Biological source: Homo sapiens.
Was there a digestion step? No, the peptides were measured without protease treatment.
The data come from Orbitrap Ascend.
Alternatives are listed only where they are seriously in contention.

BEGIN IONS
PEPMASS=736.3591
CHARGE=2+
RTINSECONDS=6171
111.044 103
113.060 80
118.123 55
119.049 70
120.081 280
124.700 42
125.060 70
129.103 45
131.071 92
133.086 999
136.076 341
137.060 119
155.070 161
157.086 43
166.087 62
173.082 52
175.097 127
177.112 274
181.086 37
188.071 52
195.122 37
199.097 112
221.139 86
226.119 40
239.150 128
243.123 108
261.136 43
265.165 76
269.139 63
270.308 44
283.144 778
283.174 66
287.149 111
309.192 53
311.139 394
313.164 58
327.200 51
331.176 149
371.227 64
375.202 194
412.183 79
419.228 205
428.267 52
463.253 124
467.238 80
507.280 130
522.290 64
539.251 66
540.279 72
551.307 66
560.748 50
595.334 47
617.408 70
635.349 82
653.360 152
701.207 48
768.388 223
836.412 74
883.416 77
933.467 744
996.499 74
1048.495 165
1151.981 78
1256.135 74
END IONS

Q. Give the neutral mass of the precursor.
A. By the relation M = (m/z − 1.00728) × 2, M is 1470.704 Da.

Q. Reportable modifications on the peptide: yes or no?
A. No modification to report.

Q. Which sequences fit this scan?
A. FYLDPDAQKLDF, 99%

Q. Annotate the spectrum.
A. y1 +F 166.087, y4 +KLD 522.290, y7 +DAQ 836.412, y8 +P 933.467, y8^2+ 467.238, y9 +D 1048.495, b2 +FY 311.139, b4 +LD 539.251, a2 283.144, int(PDAQ) 412.183, int(PDAQK) 540.279, int(PDAQKL) 653.360, imm. F 120.081, imm. Y 136.076